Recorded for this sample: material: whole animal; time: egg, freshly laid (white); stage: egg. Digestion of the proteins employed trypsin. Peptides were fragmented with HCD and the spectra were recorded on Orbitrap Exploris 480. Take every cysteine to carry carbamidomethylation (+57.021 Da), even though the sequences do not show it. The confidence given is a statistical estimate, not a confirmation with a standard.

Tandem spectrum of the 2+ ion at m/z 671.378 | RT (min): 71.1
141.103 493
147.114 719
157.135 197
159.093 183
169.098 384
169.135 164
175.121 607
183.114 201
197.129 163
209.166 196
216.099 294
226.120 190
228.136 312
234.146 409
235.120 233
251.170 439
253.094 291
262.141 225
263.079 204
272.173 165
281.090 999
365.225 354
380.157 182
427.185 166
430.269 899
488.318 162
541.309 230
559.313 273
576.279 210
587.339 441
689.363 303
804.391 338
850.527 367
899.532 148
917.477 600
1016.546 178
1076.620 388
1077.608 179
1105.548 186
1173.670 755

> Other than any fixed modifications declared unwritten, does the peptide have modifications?
No modifications to list.

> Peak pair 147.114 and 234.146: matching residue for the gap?
The distance between the peaks is 87.032, which fits the residue mass of serine (S), 87.032.

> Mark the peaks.
147.114 y1 | 228.136 b2 | 234.146 y2 | 430.269 y4 | 559.313 y5 | 899.532 y8

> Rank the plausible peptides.
  LNTNNLIEPVSK	90%

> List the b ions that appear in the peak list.
b2.

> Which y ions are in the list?
y1, y2, y4, y5 and y8.